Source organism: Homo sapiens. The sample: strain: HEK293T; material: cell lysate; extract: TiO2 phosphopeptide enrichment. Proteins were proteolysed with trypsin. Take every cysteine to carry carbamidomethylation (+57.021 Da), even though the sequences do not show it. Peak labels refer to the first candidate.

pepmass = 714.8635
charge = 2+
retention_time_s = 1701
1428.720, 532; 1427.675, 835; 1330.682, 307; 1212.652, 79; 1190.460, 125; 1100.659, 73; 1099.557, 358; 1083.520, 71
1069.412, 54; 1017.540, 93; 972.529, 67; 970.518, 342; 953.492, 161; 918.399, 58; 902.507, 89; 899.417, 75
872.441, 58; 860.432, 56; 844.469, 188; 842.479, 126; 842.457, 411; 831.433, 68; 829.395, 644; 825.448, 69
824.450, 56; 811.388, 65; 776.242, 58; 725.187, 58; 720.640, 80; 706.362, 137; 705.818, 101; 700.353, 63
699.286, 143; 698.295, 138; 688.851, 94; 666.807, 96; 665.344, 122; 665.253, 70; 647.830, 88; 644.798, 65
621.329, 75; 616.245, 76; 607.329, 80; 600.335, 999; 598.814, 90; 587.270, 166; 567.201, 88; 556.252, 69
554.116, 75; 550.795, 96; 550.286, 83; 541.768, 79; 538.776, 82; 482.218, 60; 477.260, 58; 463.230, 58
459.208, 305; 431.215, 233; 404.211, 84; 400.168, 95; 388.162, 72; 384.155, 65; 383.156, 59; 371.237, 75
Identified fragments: 477.260 (b8-NH3^2+); 587.270 (y4); 600.335 (b5); 700.353 (y5); 706.362 (prec-NH3^2+); 811.388 (y6-H2O); 824.450 (b7-H2O); 825.448 (b7-NH3); 829.395 (y6); 842.457 (b7); 1428.720 (prec)
Proposed sequence: KLTQEEIKMT[+79.9663]K, low, 40%